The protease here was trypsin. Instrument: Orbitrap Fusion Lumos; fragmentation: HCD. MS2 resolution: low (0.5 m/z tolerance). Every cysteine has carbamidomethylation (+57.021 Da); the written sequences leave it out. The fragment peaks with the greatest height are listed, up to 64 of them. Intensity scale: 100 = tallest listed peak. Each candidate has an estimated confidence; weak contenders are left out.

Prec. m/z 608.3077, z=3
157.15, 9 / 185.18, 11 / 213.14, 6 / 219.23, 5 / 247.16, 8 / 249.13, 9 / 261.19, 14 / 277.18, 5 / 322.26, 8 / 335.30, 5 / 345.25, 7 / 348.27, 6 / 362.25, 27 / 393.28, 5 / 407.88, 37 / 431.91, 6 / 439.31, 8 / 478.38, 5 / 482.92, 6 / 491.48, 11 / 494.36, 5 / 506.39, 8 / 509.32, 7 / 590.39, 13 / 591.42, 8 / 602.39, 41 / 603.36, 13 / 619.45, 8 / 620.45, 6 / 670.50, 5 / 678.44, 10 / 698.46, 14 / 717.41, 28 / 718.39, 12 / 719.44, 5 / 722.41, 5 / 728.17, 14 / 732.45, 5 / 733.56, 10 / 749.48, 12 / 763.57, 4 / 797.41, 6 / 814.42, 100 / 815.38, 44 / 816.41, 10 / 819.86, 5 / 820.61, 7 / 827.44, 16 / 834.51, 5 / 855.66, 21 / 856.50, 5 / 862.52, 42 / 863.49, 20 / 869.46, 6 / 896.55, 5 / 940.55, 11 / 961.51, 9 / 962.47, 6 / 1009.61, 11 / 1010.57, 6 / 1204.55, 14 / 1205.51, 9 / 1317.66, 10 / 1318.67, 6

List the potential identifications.
#1 IALAHLNEFPDYYTR 0.99

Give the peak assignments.
y3 = 439.31, y4 = 602.39, y5 = 717.41, y6 = 814.42, y6++ = 407.88, y7 = 961.51, y9 = 1204.55, y10 = 1317.66, y11++ = 728.17, y12++ = 763.57, y13++ = 819.86, y14++ = 855.66, b2 = 185.18, b5 = 506.39, b6 = 619.45, b7 = 733.56, b8 = 862.52, b8++ = 431.91, b9 = 1009.61, y6-NH3 = 797.41, a5 = 478.38, a2 or y1-H2O = 157.15, y4 iso1 = 603.36, y5 iso1 = 718.39, y6 iso1 = 815.38, b8 iso1 = 863.49, y7 iso1 = 962.47, b9 iso1 = 1010.57, y9 iso1 = 1205.51, y10 iso1 = 1318.67

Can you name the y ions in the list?
y3, y4, y5, y6, y7, y9, y10, y11, y12, y13 and y14.

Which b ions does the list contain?
b2, b5, b6, b7, b8 and b9.

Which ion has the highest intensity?
m/z 814.42: y6, the last 6 residues (PDYYTR), charge 1+.